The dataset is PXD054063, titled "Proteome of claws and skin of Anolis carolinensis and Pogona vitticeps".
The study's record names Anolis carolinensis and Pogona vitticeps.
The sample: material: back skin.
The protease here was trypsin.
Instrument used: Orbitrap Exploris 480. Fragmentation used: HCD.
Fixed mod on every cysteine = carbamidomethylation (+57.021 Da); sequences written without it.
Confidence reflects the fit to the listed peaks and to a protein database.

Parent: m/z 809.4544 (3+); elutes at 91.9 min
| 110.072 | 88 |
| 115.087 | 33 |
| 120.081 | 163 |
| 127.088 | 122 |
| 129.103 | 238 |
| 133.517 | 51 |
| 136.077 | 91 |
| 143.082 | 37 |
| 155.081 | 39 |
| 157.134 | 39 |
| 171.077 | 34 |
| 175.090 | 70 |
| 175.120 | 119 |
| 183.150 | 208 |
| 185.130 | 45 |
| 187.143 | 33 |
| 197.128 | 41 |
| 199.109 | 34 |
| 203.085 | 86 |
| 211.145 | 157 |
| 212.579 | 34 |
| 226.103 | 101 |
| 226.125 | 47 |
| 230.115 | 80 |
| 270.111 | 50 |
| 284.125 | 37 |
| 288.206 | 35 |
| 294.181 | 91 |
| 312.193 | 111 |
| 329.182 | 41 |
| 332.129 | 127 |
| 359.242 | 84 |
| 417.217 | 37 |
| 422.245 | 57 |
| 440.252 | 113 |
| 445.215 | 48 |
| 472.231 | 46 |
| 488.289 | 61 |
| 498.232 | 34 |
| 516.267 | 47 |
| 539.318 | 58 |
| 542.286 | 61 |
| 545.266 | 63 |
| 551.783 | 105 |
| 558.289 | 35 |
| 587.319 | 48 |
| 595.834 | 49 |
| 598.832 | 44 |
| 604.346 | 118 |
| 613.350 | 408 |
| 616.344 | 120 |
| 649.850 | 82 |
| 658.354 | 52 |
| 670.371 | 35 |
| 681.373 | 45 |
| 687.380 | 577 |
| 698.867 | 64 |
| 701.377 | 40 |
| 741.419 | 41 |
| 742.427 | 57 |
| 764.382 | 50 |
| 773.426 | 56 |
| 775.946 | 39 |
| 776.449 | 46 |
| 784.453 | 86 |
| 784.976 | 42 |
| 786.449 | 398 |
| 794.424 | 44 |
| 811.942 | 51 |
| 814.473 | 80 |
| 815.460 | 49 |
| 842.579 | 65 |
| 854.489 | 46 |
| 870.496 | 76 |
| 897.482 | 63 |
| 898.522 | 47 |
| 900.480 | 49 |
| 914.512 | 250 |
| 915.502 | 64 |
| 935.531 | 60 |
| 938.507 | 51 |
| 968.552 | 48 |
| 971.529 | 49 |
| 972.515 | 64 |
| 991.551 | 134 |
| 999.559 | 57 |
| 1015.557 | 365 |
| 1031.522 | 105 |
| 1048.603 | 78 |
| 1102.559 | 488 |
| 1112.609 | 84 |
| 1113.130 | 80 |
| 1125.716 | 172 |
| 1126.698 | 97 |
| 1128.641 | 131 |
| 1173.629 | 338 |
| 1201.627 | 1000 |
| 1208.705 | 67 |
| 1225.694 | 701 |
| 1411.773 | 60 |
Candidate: MAEILSRTEAVPLTQVAQEALR - 0.90
Modified residues: none
Calculated mass: 2425.2999 Da
Precursor error: +17.1 ppm
Bond coverage: 16 of 21
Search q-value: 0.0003
Organism: Pogona vitticeps
Ions assigned: 1201.627 is b11 | 1225.694 is y11 | 687.380 is y6 | 1102.559 is b10 | 613.350 is y11²⁺ | 786.449 is y7 | 1015.557 is y9 | 1173.629 is a11 | 914.512 is y8 | 183.150 is int PL-CO | 211.145 is int PL | 991.551 is y18²⁺ | 1128.641 is y10 | 332.129 is b3 | 616.344 is y5 | 175.120 is y1 | 604.346 is y11-H2O²⁺ | 440.252 is int PLTQ | 312.193 is int PLT | 551.783 is b10²⁺ | 1031.522 is b9 | 294.181 is int PLT-H2O | 203.085 is b2 | 1112.609 is y20²⁺ | 359.242 is y3 | 649.850 is b12²⁺ | 230.115 is int TQ | 175.090 is a2 | 897.482 is y8-NH3 | 488.289 is y4 | 1411.773 is b13 | 539.318 is int PLTQV | 811.942 is b15-H2O²⁺ | 445.215 is b4 | 516.267 is b9²⁺ | 185.130 is int AL | 197.128 is int VP | 329.182 is int TQV | 157.134 is int AL-CO | 417.217 is a4 | 288.206 is y2